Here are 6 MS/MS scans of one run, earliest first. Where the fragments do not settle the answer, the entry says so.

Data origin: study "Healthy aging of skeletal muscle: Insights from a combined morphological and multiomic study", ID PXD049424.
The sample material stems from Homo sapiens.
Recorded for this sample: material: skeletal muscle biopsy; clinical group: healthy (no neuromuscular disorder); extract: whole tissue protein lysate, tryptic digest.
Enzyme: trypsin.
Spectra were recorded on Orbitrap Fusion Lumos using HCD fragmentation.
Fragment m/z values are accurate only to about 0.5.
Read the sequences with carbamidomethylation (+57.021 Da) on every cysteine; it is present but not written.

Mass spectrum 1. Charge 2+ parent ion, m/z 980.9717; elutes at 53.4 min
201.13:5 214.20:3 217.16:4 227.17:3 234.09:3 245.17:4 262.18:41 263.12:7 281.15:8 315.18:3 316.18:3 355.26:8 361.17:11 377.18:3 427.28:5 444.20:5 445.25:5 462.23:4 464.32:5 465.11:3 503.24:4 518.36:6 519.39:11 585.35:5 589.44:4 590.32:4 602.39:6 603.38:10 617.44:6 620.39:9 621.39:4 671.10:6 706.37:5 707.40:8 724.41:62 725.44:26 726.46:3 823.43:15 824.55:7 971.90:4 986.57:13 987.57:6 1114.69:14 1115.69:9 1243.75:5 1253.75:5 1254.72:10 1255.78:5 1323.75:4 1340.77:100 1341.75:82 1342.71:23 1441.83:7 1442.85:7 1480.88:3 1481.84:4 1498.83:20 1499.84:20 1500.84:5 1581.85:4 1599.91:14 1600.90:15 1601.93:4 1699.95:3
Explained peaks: y3 +TTR = 377.18; y4 +S = 464.32; y6 +PY = 724.41; y7 +V = 823.43; y8 +Y = 986.57; y9 +Q = 1114.69; y10 +E = 1243.75; y11 +P = 1340.77; y11 2+ = 671.10; y12 +T = 1441.83; y13 +G = 1498.83; y14 +T = 1599.91; b2 +FN = 262.18; b3 +V = 361.17; b4 +T = 462.23; b5 +G = 519.39; b6 +T = 620.39; y6-H2O = 706.37; y6-NH3 = 707.40; y11-NH3 = 1323.75; y13-H2O = 1480.88; y13-NH3 = 1481.84; y14-H2O = 1581.85; b2-NH3 = 245.17; b4-H2O = 444.20; b6-H2O = 602.39; b6-NH3 = 603.38; a2 = 234.09; b6 iso1 = 621.39; y6 iso1 = 725.44; y7 iso1 = 824.55; y8 iso1 = 987.57; y9 iso1 = 1115.69; y11 iso1 = 1341.75; y12 iso1 = 1442.85; y13 iso1 = 1499.84; y14 iso1 = 1600.90
Top hit: FNVTGTPEQYVPYSTTR as its M+1 isotope [0.90]
Monoisotopic mass: 1958.9374 Da

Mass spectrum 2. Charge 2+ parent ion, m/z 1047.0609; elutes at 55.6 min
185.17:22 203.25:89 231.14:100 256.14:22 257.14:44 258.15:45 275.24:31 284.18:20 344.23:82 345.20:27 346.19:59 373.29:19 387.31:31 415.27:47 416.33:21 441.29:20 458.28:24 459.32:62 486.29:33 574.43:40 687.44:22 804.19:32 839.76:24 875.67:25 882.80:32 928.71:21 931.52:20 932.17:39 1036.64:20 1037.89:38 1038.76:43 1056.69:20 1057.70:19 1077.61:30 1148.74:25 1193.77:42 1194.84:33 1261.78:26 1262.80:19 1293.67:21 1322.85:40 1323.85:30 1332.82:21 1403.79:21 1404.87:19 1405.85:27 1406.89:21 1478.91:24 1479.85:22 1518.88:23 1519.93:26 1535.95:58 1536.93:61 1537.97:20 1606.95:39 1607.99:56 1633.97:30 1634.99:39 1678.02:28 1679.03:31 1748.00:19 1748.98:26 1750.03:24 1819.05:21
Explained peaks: y2 +QK = 275.24; y3 +A = 346.19; y4 +L = 459.32; y5 +D = 574.43; y6 +L = 687.44; y8 +QL = 928.71; y13 = 1479.85; y14 +G = 1536.93; y15 +A = 1607.99; y17 2+ +AA = 875.67; y18 2+ +L = 932.17; b2 +MV = 231.14; b3 +L = 344.23; b4 +A = 415.27; b5 +A = 486.29; b11 = 1036.64; b13 +Q(deam)Q = 1293.67; b15 +LL = 1519.93; b16 +D = 1634.99; b17 +L = 1748.00; b18 +A = 1819.05; y2-H2O = 257.14; y2-NH3 = 258.15; y4-H2O = 441.29; y12-NH3 = 1405.85; y14-H2O = 1518.88; a2 = 203.25; a4 = 387.31; a5 = 458.28; precursor-H2O 2+ = 1037.89; y12-NH3 iso1 = 1406.89; y14 iso1 = 1537.97
Top hit: MVLAAAGGVEHQ(deam)QLLDLAQK [0.55]; or MVLAAAGGVEHQQLLDLAQK as its M+1 isotope [0.20]; or MVLAAAGGVEHQQ(deam)LLDLAQK [0.10]

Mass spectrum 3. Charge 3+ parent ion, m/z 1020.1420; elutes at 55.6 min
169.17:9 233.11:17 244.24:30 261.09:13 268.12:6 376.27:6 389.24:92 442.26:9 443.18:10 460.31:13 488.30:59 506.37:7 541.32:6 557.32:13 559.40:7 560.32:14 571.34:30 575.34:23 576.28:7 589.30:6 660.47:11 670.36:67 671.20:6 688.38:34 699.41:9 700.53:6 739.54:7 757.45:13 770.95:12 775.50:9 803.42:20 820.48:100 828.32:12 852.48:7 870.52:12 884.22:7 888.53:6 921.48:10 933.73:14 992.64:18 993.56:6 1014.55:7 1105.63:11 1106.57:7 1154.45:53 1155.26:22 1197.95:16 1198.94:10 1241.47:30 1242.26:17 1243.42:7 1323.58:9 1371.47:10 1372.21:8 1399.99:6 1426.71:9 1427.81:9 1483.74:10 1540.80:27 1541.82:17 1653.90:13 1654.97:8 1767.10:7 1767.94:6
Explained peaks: y8 = 921.48; y9 +A = 992.64; y10 +L = 1105.63; y13 +PSH = 1426.71; y14 +G = 1483.74; y15 +G = 1540.80; y15 2+ = 770.95; y16 +L = 1653.90; y17 +L = 1767.10; y17 2+ = 884.22; y18 2+ +V = 933.73; y22 2+ = 1154.45; y23 2+ +S = 1197.95; y24 3+ +S = 828.32; y25 2+ +Y = 1323.58; b8 2+ = 376.27; y6-NH3 = 688.38; a9 = 820.48; precursor-H2O 3+ = 1014.55; y9 iso1 = 993.56; y10 iso1 = 1106.57; y13 iso1 = 1427.81; y15 iso1 = 1541.82; y16 iso1 = 1654.97; y17 iso1 = 1767.94
Top hit: AGMGPYSSPSEQ(deam)VLLGGPSHLASEEESQGR [0.75]; or AGMGPYSSPSEQVLLGGPSHLASEEESQGR as its M+1 isotope [0.05]
The 1 Da shift has two readings: isotope or deamidation.

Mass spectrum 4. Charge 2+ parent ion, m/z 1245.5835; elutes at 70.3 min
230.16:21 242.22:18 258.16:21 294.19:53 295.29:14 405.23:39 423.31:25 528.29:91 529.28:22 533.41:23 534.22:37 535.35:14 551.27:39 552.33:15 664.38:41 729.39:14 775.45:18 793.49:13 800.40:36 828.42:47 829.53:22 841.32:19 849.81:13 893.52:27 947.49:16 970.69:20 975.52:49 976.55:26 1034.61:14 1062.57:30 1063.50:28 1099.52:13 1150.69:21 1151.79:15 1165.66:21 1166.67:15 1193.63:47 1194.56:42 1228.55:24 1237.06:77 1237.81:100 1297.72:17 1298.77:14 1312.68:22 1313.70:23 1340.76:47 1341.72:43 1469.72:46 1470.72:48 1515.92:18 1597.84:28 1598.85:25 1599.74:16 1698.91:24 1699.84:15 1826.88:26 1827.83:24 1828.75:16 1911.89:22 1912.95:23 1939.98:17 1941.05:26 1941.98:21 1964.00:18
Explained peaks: y2 +FK = 294.19; y3 +E = 423.31; y4 +Q = 551.27; y5 +I = 664.38; y7 +TQ = 893.52; y9 +EQ = 1150.69; y10 +F = 1297.72; y12 +SM = 1515.92; b6 = 528.29; b8 +SN = 729.39; b9 +V = 828.42; b10 +F = 975.52; b11 +S = 1062.57; b12 +M = 1193.63; b13 +F = 1340.76; b14 +E = 1469.72; b15 +Q = 1597.84; b16 +T = 1698.91; b17 +Q = 1826.88; b18 +I = 1939.98; b18 2+ = 970.69; y3-H2O = 405.23; y4-H2O = 533.41; y6-NH3 = 775.45; a9 = 800.40; a10 = 947.49; a13 = 1312.68; b19 2+ or a11 = 1034.61; precursor-H2O 2+ = 1237.06; b6 iso1 = 529.28; y4 iso1 = 552.33; b9 iso1 = 829.53; b10 iso1 = 976.55; y9 iso1 = 1151.79; b12 iso1 = 1194.56; y10 iso1 = 1298.77; b13 iso1 = 1341.72; b14 iso1 = 1470.72; b15 iso1 = 1598.85; b16 iso1 = 1699.84; b17 iso1 = 1827.83
Top hit: RAGGAN(deam)SNVFSMFEQTQIQEFK [0.85]
Monoisotopic mass: 2489.1645 Da

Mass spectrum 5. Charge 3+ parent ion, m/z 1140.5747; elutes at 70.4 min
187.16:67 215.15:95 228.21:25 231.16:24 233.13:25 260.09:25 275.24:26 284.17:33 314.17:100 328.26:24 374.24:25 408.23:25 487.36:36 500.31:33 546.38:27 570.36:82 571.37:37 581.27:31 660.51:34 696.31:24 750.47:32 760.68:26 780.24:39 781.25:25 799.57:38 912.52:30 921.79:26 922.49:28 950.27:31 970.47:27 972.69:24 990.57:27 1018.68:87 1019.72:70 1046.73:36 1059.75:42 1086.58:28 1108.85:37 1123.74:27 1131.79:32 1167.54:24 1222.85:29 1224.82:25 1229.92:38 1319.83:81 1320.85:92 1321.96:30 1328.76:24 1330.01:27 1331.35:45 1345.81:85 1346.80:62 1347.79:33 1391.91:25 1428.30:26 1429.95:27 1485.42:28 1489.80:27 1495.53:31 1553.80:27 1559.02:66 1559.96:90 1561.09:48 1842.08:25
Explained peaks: y2 +QK = 275.24; y3 +V = 374.24; y5 +PV = 570.36; y7 +TK = 799.57; y9 +FI = 1059.75; y10 +Y = 1222.85; y11 +P = 1319.83; y11 2+ = 660.51; y12 2+ +A = 696.31; y14 +PA = 1559.02; y17 +PGE = 1842.08; y17 2+ = 921.79; y18 2+ +G = 950.27; b2 +DV = 215.15; b3 +V = 314.17; b5 +MT = 546.38; y27-H2O 2+ = 1428.30; b19-H2O 2+ = 970.47; a2 = 187.16; y8 or y17-H2O 2+ = 912.52; y5 iso1 = 571.37
Top hit: DVVMTDTSLTEEQAGPGEPAAPYFITKPVVQK as its M+1 isotope [0.60]; or DVVMTDTSLTEEQ(deam)AGPGEPAAPYFITKPVVQK [0.20]
The 1 Da shift has two readings: isotope or deamidation.

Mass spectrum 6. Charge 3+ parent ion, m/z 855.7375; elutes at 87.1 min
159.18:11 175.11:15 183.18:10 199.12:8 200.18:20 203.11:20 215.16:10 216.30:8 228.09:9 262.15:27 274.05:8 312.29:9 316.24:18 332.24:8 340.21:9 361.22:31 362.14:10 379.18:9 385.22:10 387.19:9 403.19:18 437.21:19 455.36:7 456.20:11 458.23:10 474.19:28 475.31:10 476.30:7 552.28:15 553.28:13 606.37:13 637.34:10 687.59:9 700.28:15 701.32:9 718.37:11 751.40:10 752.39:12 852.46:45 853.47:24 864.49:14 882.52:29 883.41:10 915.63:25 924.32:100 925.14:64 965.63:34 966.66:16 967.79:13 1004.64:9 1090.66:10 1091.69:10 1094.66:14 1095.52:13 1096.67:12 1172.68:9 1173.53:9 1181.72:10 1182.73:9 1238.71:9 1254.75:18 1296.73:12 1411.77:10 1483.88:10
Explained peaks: y2 +DK = 262.15; y3 +V = 361.22; y4 +I = 474.19; y5 +Y = 637.34; y6 +N(deam) = 752.39; y7 +T = 853.47; y9 +EI = 1095.52; y12 +GGS = 1296.73; y13 +D = 1411.77; y17 2+ = 924.32; b2 +AM = 203.11; b3 +L = 316.24; b4 +S = 403.19; b6 +WE = 718.37; y17-H2O 2+ = 915.63; y22-H2O 2+ = 1238.71; b4-H2O = 385.22; b6-H2O = 700.28; a2 = 175.11; imm(W) = 159.18; y3 iso1 = 362.14; y4 iso1 = 475.31; b6-H2O iso1 = 701.32; y9 iso1 = 1096.67
Top hit: AMLSWEPPLEDGGSEITN(deam)YIVDK [0.80]